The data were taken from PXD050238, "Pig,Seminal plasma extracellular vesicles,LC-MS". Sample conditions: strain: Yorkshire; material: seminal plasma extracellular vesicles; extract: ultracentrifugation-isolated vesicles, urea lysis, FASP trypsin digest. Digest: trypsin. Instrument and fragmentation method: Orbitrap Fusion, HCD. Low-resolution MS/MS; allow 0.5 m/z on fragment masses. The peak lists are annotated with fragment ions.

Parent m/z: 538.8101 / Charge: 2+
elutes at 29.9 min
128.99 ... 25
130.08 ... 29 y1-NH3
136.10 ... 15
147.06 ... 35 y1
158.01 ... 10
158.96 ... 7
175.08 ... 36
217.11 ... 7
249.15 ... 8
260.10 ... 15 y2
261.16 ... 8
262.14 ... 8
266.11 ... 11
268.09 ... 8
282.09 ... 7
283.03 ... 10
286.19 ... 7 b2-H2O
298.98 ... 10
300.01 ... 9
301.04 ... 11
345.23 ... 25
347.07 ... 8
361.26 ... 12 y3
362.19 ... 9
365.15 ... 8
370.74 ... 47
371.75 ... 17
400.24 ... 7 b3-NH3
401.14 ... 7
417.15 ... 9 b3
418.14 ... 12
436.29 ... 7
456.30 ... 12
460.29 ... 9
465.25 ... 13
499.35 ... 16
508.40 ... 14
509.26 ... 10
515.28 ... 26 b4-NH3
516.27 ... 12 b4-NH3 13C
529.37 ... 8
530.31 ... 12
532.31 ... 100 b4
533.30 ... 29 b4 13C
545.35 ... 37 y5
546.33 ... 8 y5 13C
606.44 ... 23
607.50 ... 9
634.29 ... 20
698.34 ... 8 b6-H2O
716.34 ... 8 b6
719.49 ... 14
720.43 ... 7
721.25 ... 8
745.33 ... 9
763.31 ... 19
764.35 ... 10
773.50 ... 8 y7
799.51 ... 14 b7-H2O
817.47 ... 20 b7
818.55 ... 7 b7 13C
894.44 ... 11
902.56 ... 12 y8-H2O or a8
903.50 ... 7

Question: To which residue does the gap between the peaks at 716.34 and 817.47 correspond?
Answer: Between the peaks lies a gap of 101.13, matching threonine (T), for which the residue mass is 101.05.

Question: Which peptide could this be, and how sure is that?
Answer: RFLDPSTLK [very high]

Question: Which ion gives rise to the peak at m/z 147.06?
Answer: m/z 147.06 corresponds to y1, i.e. the last residue (K), charge 1+.

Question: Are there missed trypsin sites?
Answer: Uncut after R1; total 1.

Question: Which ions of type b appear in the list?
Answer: b3, b4, b6 and b7.